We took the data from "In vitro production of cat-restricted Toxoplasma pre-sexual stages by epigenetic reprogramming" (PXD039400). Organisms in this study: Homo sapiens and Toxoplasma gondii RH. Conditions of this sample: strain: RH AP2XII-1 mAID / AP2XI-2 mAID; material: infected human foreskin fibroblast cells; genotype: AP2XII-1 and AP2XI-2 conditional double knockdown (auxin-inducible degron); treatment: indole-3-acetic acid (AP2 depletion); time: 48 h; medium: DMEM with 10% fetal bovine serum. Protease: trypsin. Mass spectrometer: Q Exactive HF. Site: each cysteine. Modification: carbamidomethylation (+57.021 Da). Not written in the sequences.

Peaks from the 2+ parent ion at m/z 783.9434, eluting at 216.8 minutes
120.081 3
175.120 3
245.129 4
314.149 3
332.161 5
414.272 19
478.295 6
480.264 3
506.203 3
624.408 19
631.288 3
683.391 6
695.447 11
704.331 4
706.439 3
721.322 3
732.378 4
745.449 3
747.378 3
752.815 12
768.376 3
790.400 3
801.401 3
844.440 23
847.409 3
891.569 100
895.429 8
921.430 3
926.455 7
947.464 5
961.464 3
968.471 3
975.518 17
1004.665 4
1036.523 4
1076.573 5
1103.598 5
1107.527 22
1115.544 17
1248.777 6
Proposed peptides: {"ACSPFIPVAPLPGLK": 0.90}
Chemical formula: C74H119N17O18S; Theoretical neutral mass: 1565.8640 Da; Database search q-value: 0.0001; Protein's organism: Toxoplasma gondii; Precursor neutral mass: 1565.872 Da
Peak annotations: 414.272 y4, 624.408 y6, 695.447 y7, 891.569 y9, 1248.777 y12, 245.129 internal PF, 314.149 internal SPF-H2O, 332.161 internal SPF, 120.081 immonium F